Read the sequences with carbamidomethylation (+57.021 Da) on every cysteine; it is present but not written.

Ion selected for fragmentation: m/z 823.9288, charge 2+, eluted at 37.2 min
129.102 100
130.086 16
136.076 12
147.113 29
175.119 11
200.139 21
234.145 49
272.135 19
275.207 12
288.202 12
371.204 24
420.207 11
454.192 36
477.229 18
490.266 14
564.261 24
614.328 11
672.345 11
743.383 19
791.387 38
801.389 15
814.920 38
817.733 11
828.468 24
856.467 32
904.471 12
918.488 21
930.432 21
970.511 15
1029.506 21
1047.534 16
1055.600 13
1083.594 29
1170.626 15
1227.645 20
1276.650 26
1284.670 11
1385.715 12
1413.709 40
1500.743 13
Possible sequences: {"RDVPGFAIGGLSGGESK": "confident"}
PTMs: none | Formula: C71H115N21O24 | Calculated mass: 1645.8424 Da | Mass error: +0.4 ppm | Protein: Queuine tRNA-ribosyltransferase catalytic subunit 1 (QTRT1, Q9BXR0) | Protein positions: 220-236 | Observed mass: 1645.843 Da
Ions assigned:
129.102 100 y1-H2O
130.086 16 y1-NH3
136.076 12 none
147.113 29 y1
175.119 11 none
200.139 21 none
234.145 49 y2
272.135 19 b2
275.207 12 none
288.202 12 none
371.204 24 b3
420.207 11 y4
454.192 36 none
477.229 18 y5
490.266 14 none
564.261 24 y6
614.328 11 b13 2+
672.345 11 b6
743.383 19 b7
791.387 38 y9
801.389 15 none
814.920 38 p-H2O 2+
817.733 11 none
828.468 24 a8
856.467 32 b8
904.471 12 y10
918.488 21 none
930.432 21 none
970.511 15 b10
1029.506 21 none
1047.534 16 none
1055.600 13 a11
1083.594 29 b11
1170.626 15 b12
1227.645 20 b13
1276.650 26 y14
1284.670 11 b14
1385.715 12 a15
1413.709 40 b15
1500.743 13 b16

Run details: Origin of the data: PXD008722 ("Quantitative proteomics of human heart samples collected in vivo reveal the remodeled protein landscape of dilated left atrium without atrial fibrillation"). Derived from Homo sapiens. Recorded for this sample: material: right atrium biopsy; clinical group: mitral valve regurgitation; fraction: 8. Enzyme: trypsin. Instrument: Q Exactive (fragmentation by HCD).